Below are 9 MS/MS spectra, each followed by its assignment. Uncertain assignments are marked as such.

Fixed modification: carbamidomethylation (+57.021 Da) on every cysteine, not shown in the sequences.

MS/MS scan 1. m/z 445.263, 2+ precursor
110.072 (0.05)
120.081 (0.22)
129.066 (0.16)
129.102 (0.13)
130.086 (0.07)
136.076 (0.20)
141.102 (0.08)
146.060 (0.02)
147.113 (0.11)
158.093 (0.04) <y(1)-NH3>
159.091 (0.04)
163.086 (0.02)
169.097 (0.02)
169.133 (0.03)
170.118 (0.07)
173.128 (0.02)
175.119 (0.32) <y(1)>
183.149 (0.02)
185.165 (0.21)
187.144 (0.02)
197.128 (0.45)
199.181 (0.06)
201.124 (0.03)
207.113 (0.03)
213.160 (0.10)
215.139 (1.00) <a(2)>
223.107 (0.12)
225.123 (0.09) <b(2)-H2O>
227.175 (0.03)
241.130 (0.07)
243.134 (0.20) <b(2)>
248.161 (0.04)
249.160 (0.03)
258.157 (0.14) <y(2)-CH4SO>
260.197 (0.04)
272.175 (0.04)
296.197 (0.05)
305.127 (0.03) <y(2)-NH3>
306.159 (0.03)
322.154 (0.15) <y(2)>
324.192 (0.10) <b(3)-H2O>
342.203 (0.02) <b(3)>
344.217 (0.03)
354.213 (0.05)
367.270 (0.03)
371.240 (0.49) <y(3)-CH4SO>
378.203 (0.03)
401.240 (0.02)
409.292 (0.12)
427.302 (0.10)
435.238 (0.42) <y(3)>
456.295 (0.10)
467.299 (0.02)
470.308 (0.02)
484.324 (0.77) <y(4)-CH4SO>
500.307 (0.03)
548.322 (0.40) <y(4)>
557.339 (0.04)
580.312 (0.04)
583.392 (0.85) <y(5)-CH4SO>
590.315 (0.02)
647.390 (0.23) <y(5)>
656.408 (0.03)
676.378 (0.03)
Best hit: EIVLLM[Oxidation]R (85%) or something unlisted (15%)
Explained intensity: 61%; Protein match: Elongator complex protein 6 (LOC118264605, A0A9R0EGR2); Taxon: Spodoptera frugiperda; Observed mass: 888.511 Da

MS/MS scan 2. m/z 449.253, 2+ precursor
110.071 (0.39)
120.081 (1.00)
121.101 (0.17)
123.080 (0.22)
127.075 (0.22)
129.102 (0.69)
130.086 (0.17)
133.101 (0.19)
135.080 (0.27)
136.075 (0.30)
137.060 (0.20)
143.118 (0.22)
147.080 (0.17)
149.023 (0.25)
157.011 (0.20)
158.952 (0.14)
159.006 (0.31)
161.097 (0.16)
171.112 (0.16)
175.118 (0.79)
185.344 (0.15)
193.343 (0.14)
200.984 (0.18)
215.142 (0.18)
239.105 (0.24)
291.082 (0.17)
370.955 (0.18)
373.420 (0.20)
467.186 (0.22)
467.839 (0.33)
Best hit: not identified
Observed mass: 896.491 Da

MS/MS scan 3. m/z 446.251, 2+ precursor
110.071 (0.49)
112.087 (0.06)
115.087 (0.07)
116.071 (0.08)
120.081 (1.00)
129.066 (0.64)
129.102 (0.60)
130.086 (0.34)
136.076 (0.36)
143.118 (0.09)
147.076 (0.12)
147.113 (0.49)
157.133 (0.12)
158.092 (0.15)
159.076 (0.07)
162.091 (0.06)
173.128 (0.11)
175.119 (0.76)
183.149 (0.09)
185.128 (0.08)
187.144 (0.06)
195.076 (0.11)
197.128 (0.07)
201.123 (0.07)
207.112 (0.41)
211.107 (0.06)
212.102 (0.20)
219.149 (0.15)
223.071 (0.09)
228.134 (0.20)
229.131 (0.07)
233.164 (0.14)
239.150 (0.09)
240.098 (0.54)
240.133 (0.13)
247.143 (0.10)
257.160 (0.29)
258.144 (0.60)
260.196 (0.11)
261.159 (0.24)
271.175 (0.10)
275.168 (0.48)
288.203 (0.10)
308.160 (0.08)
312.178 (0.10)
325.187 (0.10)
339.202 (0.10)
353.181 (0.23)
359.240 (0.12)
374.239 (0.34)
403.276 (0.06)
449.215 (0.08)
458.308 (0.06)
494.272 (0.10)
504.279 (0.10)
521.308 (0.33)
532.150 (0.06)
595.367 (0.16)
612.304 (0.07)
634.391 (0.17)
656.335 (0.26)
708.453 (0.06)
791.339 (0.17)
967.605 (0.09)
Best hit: not identified
Observed mass: 890.487 Da

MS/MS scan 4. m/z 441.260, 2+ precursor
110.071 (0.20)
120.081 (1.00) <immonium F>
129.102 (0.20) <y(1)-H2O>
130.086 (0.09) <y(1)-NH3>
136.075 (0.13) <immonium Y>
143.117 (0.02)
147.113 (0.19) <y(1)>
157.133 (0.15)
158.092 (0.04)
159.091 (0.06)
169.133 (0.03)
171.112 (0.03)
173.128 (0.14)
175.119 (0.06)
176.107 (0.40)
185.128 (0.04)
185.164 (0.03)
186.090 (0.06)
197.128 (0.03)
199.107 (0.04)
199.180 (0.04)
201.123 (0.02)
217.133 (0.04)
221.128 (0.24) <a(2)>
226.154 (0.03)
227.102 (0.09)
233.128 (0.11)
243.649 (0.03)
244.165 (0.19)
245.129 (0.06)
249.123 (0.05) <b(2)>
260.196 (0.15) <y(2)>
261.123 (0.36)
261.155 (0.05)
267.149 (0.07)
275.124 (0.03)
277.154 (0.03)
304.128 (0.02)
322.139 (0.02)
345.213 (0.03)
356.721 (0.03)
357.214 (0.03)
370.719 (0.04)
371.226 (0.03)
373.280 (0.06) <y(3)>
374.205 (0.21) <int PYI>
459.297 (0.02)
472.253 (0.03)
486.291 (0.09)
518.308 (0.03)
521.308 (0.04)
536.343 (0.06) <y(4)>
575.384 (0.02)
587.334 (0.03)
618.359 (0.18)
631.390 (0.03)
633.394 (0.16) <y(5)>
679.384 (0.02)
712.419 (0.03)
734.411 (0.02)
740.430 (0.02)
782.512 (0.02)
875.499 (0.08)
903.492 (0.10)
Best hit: FTPYIIK (80%) or something unlisted (20%)
Observed mass: 880.505 Da

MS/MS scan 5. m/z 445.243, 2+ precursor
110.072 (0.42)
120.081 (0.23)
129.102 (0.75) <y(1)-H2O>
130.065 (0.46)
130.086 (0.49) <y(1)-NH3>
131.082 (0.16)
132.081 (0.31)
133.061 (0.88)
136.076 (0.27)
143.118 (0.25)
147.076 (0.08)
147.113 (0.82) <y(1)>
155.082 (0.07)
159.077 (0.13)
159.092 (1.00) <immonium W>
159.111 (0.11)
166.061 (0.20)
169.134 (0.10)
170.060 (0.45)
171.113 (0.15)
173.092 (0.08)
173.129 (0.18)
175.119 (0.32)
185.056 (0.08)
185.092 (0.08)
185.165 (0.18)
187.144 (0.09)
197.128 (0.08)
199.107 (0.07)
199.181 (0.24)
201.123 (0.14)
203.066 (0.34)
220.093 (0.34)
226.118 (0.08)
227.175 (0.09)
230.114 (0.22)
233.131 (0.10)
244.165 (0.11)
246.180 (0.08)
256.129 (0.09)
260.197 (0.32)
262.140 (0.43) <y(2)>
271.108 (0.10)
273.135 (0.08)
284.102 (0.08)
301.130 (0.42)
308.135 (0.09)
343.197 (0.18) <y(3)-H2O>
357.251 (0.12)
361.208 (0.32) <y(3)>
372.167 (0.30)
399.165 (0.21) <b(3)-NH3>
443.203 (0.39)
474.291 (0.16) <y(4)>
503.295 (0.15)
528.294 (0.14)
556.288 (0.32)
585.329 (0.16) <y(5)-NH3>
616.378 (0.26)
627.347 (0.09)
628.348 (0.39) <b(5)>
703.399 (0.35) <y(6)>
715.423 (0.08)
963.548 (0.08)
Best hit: WTQIVDK (90%)
Explained intensity: 34%; Observed mass: 888.471 Da

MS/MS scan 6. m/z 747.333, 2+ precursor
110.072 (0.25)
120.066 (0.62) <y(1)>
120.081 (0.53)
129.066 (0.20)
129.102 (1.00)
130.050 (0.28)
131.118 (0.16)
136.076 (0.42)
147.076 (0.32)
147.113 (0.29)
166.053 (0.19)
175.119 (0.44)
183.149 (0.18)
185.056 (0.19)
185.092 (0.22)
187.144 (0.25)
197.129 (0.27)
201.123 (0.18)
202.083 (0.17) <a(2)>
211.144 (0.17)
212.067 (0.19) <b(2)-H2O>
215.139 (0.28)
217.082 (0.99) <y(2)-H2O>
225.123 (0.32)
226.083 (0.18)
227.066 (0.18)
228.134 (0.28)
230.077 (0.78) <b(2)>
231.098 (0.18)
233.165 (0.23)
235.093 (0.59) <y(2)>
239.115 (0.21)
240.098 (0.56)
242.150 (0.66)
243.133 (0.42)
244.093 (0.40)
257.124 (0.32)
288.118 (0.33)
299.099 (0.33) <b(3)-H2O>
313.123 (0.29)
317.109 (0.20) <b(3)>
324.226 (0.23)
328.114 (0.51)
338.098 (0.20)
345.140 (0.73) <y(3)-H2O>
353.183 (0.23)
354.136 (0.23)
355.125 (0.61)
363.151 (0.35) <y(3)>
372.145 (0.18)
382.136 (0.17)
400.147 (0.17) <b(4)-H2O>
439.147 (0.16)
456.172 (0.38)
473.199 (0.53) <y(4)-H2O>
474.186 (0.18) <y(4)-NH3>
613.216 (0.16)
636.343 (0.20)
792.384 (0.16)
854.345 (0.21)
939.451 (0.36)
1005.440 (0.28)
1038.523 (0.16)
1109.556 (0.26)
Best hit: DNSTTELEIQQDT (80%) or something unlisted (20%)
Observed mass: 1492.651 Da

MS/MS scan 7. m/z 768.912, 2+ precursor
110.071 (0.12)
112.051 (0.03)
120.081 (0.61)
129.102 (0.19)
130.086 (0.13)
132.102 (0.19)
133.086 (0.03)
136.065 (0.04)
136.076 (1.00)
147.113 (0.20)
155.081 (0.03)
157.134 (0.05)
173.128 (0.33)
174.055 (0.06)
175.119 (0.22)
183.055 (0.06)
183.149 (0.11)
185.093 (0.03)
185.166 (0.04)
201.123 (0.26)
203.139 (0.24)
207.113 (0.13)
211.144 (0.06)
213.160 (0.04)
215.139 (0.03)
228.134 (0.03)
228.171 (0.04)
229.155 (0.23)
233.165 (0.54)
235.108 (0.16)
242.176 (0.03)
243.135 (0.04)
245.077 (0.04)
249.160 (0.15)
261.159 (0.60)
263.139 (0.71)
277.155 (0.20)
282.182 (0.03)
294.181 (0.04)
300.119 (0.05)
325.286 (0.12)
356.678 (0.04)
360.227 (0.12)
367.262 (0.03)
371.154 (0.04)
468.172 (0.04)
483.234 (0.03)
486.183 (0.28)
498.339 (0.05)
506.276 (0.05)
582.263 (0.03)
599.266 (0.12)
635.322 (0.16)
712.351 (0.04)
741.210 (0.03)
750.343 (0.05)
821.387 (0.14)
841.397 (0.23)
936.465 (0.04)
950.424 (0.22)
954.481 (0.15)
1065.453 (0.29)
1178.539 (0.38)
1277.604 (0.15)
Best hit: not identified
Observed mass: 1535.809 Da

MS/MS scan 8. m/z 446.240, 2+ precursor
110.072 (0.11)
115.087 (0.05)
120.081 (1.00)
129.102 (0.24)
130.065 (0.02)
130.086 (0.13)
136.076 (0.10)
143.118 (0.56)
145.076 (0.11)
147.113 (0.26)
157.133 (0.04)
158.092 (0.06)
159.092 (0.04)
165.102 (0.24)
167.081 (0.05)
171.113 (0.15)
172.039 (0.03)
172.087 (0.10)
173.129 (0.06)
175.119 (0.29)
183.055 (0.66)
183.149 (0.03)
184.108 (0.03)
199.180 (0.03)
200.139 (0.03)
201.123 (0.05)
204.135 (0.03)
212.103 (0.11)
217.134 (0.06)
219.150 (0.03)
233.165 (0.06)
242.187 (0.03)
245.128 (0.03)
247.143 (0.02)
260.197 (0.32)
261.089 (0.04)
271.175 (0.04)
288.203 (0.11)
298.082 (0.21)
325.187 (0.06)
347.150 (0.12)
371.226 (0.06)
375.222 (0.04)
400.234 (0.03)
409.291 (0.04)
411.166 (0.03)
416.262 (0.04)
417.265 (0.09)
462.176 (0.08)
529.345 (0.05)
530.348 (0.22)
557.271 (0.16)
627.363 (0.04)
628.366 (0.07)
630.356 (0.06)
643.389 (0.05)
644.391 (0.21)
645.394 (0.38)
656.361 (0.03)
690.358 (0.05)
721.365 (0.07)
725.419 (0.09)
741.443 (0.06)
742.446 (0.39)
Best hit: no peptide assigned
Observed mass: 890.465 Da

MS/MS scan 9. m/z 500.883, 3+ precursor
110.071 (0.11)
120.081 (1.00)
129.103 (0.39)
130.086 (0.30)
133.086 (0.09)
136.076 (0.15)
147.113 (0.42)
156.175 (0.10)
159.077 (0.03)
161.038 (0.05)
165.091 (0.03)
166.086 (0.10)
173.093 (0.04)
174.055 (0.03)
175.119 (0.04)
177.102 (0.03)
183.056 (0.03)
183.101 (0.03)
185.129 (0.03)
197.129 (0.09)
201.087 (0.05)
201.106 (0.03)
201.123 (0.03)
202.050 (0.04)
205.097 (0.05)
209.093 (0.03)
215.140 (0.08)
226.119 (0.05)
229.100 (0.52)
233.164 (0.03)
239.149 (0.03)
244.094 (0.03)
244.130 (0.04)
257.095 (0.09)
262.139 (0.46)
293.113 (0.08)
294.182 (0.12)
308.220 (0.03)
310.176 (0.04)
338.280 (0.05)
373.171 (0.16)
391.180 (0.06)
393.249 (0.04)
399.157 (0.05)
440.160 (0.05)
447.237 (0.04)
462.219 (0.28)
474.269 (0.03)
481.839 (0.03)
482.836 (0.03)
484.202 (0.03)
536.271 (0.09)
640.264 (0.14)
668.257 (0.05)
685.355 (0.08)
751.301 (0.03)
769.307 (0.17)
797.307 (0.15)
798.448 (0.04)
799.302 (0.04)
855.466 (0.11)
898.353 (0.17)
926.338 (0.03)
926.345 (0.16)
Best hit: not identified
Observed mass: 1499.627 Da

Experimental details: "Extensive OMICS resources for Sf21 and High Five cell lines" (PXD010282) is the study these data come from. Species listed for the study: Spodoptera frugiperda and Trichoplusia ni. Protease for the digest: trypsin. Peaks come from MaxQuant's processed lists, in which most multiply charged fragments are given as 1+.